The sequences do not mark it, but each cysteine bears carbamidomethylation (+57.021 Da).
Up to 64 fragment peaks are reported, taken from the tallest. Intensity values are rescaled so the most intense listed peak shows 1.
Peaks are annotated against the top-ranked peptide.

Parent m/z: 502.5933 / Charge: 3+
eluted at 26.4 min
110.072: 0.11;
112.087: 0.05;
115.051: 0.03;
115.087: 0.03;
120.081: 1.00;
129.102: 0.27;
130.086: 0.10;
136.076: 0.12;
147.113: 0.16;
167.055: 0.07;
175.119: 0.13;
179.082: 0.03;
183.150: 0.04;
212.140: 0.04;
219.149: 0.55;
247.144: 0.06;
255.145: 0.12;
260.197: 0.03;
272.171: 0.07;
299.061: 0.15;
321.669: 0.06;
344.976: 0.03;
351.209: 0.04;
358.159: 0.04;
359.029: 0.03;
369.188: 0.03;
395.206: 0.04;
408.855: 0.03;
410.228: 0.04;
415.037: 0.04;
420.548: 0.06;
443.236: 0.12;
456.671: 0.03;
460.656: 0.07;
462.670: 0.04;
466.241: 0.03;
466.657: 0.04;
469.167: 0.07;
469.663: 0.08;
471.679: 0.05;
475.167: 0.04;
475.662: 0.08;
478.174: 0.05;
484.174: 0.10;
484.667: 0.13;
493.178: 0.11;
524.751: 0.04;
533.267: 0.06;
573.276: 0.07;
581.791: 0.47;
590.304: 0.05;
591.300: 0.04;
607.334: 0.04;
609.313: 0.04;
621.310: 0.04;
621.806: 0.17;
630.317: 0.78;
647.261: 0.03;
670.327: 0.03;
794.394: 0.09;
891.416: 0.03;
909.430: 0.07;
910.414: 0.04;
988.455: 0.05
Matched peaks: 120.081 Imm-F; 630.317 y11(2+); 219.149 a2; 581.791 y10(2+); 621.806 y11-17(2+); 175.119 y1; 255.145 y2-17; 443.236 y4; 794.394 y7; 272.171 y2; 573.276 y5-17; 420.548 y11(3+); 247.144 b2; 533.267 y9(2+); 590.304 y5; 112.087 Imm-R-17; 621.310 y11-18(2+); 524.751 y9-17(2+); 670.327 internal-PPRDGF; 369.188 y6(2+); 891.416 y8-18; 466.241 internal-PPRD
First choice: FVPPRDGFFGNPR (prob. 99%)
Formula: C71H100N20O17; Intensity explained: 59%; Cleavages seen: 9 of 12; Precursor neutral mass: 1504.758 Da; Residues whose order the peaks leave open: F1-V2, R5-D6, G10-N11

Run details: The sample under study is from Homo sapiens. Recorded for this sample: material: lung tissue; clinical group: lung squamous cell carcinoma tumor; method: label-free LC-MS/MS, Q Exactive, basic reversed-phase fractionation; fraction: bRPLC fraction 07. Ion dissociation was performed by HCD.